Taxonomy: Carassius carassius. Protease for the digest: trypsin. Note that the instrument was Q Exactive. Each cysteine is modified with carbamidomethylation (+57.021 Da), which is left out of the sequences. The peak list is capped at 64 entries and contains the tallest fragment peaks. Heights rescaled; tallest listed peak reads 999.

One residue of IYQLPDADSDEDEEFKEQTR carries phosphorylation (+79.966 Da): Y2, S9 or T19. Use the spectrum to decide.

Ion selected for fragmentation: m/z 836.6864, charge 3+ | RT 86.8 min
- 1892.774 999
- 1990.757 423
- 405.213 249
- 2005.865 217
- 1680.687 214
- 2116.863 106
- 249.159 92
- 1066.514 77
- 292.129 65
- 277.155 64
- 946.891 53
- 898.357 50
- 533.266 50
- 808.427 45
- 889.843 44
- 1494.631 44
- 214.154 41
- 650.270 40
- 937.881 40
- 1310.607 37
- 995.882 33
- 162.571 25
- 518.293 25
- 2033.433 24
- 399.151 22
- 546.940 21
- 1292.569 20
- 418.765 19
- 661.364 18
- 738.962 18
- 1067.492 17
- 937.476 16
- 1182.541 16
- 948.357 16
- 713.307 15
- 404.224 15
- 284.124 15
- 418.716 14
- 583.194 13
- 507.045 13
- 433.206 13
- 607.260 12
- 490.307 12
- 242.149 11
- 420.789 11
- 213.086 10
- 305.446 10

The ions b2 at 277.155, b3 at 405.213 and y16 at 1990.757 fit S9 and not Y2. y4 at 533.266, y6 at 808.427 and y8 at 1066.514: consistent with S9, not with T19. The modification is located at S9, i.e. IYQLPDADS(ph)DEDEEFKEQTR.

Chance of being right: 99%
Annotation:
m/z 213.086: internal PD
m/z 214.154: internal QL-CO
m/z 242.149: internal QL
m/z 249.159: a2
m/z 277.155: b2
m/z 284.124: internal PDA
m/z 292.129: internal YQ
m/z 399.151: internal PDAD
m/z 404.224: y3
m/z 405.213: b3
m/z 518.293: b4
m/z 533.266: y4
m/z 661.364: y5
m/z 713.307: y11++
m/z 808.427: y6
m/z 889.843: y14++
m/z 898.357: y15-H3PO4++
m/z 937.476: y7
m/z 946.891: y16-H3PO4++
m/z 995.882: y16++
m/z 1066.514: y8
m/z 1292.569: y10-H2O
m/z 1494.631: y12-H3PO4
m/z 1680.687: y14-H3PO4
m/z 1892.774: y16-H3PO4
m/z 1990.757: y16
m/z 2005.865: y17-H3PO4